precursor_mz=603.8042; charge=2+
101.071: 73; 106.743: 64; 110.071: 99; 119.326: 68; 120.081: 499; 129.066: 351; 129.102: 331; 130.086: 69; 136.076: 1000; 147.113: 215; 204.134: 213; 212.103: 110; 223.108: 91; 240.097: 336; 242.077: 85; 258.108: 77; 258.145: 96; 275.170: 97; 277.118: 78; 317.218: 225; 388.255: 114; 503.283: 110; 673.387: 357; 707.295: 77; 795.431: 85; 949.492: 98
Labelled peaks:
| m/z | ion |
|---|---|
| 147.113 | y1 +K |
| 275.170 | y2 +Q |
| 388.255 | y3 +L |
| 503.283 | y4 +D |
| 673.387 | y6 +GI |
| 949.492 | y8 +FE |
| 258.108 | b2 +EQ |
| 129.102 | y1-H2O |
| 130.086 | y1-NH3 |
| 258.145 | y2-NH3 |
| 240.097 | b2-H2O |
| 277.118 | FE internal |
| 101.071 | imm. Q |
| 120.081 | imm. F |
Best candidate: EQFEGIDLQK [99%]
Modified residues: none; Molecular formula: C53H83N13O19; Calculated monoisotopic mass: 1205.5928 Da; Precursor error: +0.9 ppm; Bond coverage: 6 of 9; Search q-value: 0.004; Neutral mass: 1205.594 Da; Residues the ladder does not order: E1-Q2, F3-E4, G5-I6

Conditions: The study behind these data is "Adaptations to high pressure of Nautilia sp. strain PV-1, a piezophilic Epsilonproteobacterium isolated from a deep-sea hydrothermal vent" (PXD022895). Species sampled: Nautilia sp. PV-1. Experimental condition: strain: PV-1; material: cells; genome: NZ_CP026530. The digesting enzyme was trypsin. Note that the instrument was Q Exactive HF.